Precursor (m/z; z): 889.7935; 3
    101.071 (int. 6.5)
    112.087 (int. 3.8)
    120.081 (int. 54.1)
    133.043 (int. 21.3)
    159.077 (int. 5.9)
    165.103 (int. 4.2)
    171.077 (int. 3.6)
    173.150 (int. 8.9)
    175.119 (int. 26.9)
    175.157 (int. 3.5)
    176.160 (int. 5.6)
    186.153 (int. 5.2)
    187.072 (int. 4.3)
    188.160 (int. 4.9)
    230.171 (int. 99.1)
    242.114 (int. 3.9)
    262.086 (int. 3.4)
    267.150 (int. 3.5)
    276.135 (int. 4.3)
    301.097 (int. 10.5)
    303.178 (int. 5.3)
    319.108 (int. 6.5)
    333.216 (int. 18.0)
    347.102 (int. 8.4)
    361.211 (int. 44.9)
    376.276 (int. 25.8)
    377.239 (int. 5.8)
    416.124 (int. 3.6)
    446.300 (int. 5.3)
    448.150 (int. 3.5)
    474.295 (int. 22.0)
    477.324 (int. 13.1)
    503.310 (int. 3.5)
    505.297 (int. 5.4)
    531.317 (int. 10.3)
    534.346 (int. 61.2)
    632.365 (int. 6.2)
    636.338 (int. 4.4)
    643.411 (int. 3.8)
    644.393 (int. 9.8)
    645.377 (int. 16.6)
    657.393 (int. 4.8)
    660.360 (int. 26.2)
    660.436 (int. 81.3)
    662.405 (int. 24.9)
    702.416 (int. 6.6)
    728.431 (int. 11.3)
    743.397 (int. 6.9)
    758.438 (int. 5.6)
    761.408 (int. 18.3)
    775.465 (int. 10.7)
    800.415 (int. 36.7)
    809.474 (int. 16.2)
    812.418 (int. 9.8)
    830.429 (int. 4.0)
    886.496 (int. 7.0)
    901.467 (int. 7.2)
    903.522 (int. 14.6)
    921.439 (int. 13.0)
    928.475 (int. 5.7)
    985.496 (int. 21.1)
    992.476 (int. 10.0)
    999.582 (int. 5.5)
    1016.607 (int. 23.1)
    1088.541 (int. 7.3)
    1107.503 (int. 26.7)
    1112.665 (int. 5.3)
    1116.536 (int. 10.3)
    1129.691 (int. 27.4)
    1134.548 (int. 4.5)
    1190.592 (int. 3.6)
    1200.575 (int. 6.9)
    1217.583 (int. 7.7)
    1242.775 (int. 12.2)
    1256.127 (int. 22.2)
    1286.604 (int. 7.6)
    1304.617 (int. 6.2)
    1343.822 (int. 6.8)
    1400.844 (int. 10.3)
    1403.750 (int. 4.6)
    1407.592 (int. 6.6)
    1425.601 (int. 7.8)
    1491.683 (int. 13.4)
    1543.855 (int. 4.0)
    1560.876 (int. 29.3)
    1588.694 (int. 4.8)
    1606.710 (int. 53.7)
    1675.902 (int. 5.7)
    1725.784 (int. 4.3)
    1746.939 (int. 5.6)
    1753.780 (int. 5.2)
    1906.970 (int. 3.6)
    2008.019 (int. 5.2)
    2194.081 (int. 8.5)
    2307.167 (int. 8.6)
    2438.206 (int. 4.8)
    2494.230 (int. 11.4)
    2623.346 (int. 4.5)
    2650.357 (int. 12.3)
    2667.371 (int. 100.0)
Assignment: (tmt)-MLGETC(cam)ADC(cam)GTILLQDK(tmt)QR (99%)
Calculated mass: 2666.3596 Da
Precursor error: -0.3 ppm
Share of listed intensity explained: 57%
Cleavages seen: 18 of 18
From protein: Protein ZNRD2 (ZNRD2, O60232)
Position in protein: 48-66
Protein's organism: Homo sapiens
Measured neutral mass: 2666.359 Da
Residues the ladder does not order: none
Interpreted peaks: 175.119 [y1], 303.178 [y2], 660.436 [y3], 775.465 [y4], 903.522 [y5], 1016.607 [y6], 1129.691 [y7], 1242.775 [y8], 1343.822 [y9], 1400.844 [y10], 1560.876 [y11], 1675.902 [y12], 1746.939 [y13], 1906.970 [y14], 2008.019 [y15], 2194.081 [y17], 2307.167 [y18], 361.211 [b1], 474.295 [b2], 531.317 [b3], 660.360 [b4], 761.408 [b5], 921.439 [b6], 992.476 [b7], 1107.503 [b8], 1425.601 [b11], 643.411 [y3-NH3], 758.438 [y4-NH3], 886.496 [y5-NH3], 999.582 [y6-NH3], 1112.665 [y7-NH3], 1543.855 [y11-NH3], 1088.541 [y17-H2O(2+)], 743.397 [b5-H2O], 1407.592 [b11-H2O], 333.216 [a1], 446.300 [a2], 632.365 [a4], 2667.371 [precursor], 301.097 [internal-C(cam)GT-H2O], 319.108 [internal-C(cam)GT], 347.102 [internal-C(cam)AD], 448.150 [internal-GETC(cam)], 101.071 [immonium Q], 112.087 [immonium R-NH3], 133.043 [immonium C(cam)], 230.171 [tag ion]

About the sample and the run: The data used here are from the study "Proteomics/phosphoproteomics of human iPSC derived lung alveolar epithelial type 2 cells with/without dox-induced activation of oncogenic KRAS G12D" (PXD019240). The material is from Homo sapiens. Protein cleavage by trypsin. Measurements were performed with Q Exactive HF-X as the instrument. These are deconvoluted peaks, so an ion of higher charge, the precursor included, can appear at its 1+ m/z.